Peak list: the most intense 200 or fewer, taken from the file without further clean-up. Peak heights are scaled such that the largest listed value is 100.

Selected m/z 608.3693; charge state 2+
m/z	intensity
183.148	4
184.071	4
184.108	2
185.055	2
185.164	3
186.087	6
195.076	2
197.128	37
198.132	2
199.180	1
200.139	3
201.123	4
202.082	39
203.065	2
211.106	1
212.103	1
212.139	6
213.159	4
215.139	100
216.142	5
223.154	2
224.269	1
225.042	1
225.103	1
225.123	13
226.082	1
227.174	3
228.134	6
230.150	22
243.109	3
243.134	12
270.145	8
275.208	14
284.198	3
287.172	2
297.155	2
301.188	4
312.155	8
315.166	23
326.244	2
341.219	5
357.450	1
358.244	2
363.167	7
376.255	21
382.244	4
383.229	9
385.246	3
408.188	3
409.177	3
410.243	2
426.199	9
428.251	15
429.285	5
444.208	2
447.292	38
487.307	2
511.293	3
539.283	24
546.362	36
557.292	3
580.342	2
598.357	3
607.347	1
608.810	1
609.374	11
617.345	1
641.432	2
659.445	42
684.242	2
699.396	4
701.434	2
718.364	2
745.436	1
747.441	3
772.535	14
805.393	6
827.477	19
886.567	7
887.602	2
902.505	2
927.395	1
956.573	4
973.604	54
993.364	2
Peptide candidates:
1) EISNLLVATKK, probability 0.99
Elemental formula: C54H98N14O17
Calculated monoisotopic mass: 1214.7234 Da
Error: +0.5 ppm
Protein: Tyrosine-protein kinase JAK1 (JAK1, P23458)
Protein positions: 550-560
Observed mass: 1214.724 Da
Stretches of unproven order: E1-I2
What each peak is: internal SN-H2O (184.071), internal LV-CO (185.164), internal LL-CO (199.180), internal NL-CO (200.139), internal IS (201.123), internal SN (202.082), internal TK-H2O (212.139), internal LV (213.159), a2 (215.139), a2 13C (216.142), b2-H2O (225.123), internal LL (227.174), internal NL (228.134), internal TK (230.150), b2 (243.134), y2 (275.208), internal LVA (284.198), internal ISN-H2O (297.155), internal ATK (301.188), b3-H2O (312.155), internal ISN (315.166), internal LLV (326.244), internal NLL (341.219), y3-H2O (358.244), y3 (376.255), internal LVAT (385.246), b4-H2O (426.199), internal ISNL (428.251), y4-H2O (429.285), b4 (444.208), y4 (447.292), y9 2+ (487.307), b5-H2O (539.283), y5 (546.362), b5 (557.292), y6-H2O (641.432), y6 (659.445), y7 (772.535), y8 (886.567), y9-NH3 (956.573), y9 (973.604)

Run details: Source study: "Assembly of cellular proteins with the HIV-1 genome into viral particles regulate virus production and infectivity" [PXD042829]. The analysed material came from Homo sapiens. Sample conditions: strain: SupT1; material: Flag immunoprecipitate from cell lysate. The peptides come from proteins digested with trypsin. The measurements were made on Q Exactive. Fragments with a clear isotope pattern were recalculated as singly charged ions.